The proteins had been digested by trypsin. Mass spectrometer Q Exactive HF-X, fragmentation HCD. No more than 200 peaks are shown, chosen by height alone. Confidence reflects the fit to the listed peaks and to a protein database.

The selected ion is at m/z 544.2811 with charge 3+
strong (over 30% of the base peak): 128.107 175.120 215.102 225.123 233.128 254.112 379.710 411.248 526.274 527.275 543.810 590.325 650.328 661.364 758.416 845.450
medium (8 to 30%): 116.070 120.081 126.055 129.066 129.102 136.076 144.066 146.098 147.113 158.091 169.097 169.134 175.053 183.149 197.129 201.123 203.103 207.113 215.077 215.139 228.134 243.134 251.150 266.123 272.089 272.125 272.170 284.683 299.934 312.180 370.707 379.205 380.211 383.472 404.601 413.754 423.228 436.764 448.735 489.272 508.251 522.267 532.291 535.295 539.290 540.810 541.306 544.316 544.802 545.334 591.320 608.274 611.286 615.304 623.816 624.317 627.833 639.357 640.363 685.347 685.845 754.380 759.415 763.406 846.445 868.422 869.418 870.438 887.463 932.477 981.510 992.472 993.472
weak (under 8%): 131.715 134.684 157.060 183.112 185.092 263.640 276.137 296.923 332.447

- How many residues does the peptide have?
  13 amino acid residues.

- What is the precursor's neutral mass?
  Mass (neutral) 1629.821 Da, computed as (m/z − 1.00728) × 3.

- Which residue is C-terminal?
  It is arginine (R).

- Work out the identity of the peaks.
  y1 +R: 175.120
y2 +H: 312.180
y3 +V: 411.248
y4 +D: 526.274
y4^2: 263.640
y5 +I: 639.357
y6 +D: 754.380
y7 +N: 868.422
y8 +I: 981.510
y10^2 +HQ: 623.816
b1 +[+42.0106]-T: 144.066
b2 +Q: 272.125
b4 +IH: 522.267
b5 +Q: 650.328
b6 +I: 763.406
b8 +ND: 992.472
y1-17: 158.091
y10-17^2: 615.304
b2-18: 254.112
a1: 116.070
y4 13C: 527.275
y10^2 13C: 624.317
y5 13C: 640.363
y7 13C: 869.418
b8 13C: 993.472

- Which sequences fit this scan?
    [+42.0106]-TQIHQINDIDVHR (0.99)

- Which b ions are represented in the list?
  b1, b2, b4, b5, b6 and b8.

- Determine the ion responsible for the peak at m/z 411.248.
  m/z 411.248 is due to y3, that is, the last 3 residues (VHR), charge 1+.

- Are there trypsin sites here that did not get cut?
  None were missed.

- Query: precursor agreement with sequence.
  Computed m/z 544.2814, giving -0.5 ppm error.